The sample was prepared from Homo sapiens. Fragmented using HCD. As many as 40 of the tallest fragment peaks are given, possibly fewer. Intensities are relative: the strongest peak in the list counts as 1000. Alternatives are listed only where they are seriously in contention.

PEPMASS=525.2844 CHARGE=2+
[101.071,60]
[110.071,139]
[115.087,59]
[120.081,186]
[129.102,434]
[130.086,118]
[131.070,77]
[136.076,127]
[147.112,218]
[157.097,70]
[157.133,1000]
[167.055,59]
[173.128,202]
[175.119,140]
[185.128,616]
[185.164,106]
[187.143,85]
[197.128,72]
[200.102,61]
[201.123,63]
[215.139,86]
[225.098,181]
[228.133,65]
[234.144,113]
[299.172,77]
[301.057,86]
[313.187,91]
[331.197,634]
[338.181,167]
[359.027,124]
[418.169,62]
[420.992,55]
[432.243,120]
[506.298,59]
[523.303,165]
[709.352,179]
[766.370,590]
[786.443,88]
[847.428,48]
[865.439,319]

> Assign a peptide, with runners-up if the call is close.
#1 AIVGGGYTPSK (confidence 0.99)

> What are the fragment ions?
129.102 y1-H2O, 130.086 y1-NH3, 136.076 Y immonium, 147.112 y1, 157.097 VG internal, 157.133 a2, 185.128 b2, 234.144 y2, 313.187 y3-H2O, 331.197 y3, 432.243 y4, 709.352 y7, 766.370 y8, 847.428 y9-H2O, 865.439 y9

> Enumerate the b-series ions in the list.
b2.

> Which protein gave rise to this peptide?
Dehydrogenase/reductase SDR family member 9 (DHRS9, Q9BPW9), residues 170 to 180.

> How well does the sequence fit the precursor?
Since the calculated m/z is 525.2849, the error works out to -1.0 ppm.

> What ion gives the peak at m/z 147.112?
You are looking at y1 at m/z 147.112, which corresponds to the last residue (K), charge 1+.